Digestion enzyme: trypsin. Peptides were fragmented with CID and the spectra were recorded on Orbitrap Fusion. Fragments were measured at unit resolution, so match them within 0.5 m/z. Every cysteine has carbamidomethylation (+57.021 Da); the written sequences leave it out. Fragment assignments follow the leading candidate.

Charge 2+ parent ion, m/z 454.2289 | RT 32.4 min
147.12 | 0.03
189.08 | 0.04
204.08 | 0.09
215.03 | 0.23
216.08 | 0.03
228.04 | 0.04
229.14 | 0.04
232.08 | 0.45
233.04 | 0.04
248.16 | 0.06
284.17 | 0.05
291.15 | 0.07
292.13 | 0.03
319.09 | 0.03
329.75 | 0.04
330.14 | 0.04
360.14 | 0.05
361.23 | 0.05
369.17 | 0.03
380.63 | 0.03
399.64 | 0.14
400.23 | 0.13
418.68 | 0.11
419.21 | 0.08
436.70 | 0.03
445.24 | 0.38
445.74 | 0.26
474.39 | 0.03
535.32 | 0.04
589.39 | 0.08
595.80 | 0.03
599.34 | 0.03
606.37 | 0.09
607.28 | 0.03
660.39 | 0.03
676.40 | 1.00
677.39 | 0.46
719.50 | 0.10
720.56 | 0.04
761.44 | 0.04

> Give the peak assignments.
{"y1": 147.12, "y2": 248.16, "y3": 361.23, "y4": 474.39, "y5": 589.39, "y6": 676.40, "y7(2+)": 418.68, "b2": 232.08, "b3": 319.09, "b6": 660.39, "b7": 761.44, "b2-17": 215.03, "a2": 204.08, "a3": 291.15, "prec-18(2+)": 445.24, "y6 iso1": 677.39}

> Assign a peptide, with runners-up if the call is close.
ACSDLLTK
ID confidence: 0.99
Other possibilities: none found

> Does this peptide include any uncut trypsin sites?
Zero missed sites.